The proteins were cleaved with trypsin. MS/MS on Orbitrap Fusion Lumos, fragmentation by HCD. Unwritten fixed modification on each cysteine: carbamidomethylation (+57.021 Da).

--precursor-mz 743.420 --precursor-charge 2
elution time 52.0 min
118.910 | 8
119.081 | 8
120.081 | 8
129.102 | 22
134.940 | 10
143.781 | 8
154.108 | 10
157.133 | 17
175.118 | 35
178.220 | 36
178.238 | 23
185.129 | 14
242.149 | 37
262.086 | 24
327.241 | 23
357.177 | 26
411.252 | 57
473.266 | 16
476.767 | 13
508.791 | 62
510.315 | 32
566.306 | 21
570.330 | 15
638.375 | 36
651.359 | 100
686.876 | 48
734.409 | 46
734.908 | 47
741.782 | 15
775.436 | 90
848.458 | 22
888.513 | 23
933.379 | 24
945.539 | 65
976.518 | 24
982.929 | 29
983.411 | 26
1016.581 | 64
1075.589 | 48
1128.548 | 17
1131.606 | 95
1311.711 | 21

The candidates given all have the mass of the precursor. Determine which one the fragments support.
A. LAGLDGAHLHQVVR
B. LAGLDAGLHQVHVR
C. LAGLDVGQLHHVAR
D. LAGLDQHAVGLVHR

Option: B; peptide: LAGLDAGLHQVHVR. Matched b and y ions per candidate: 13 for A, 20 for B, 10 for C and 13 for D.

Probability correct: 99%
Matched peaks: 175.118 -> y1 +R, 411.252 -> y3 +HV, 510.315 -> y4 +V, 638.375 -> y5 +Q, 775.436 -> y6 +H, 888.513 -> y7 +L, 945.539 -> y8 +G, 473.266 -> y8++, 1016.581 -> y9 +A, 508.791 -> y9++, 1131.606 -> y10 +D, 566.306 -> y10++, 651.359 -> y12++ +GL, 686.876 -> y13++ +A, 185.129 -> b2 +LA, 242.149 -> b3 +G, 848.458 -> b9, 976.518 -> b10 +Q, 1075.589 -> b11 +V, 1311.711 -> b13 +HV, 157.133 -> a2, 734.409 -> prec-H2O++, 734.908 -> prec-NH3++, 357.177 -> internal AGLD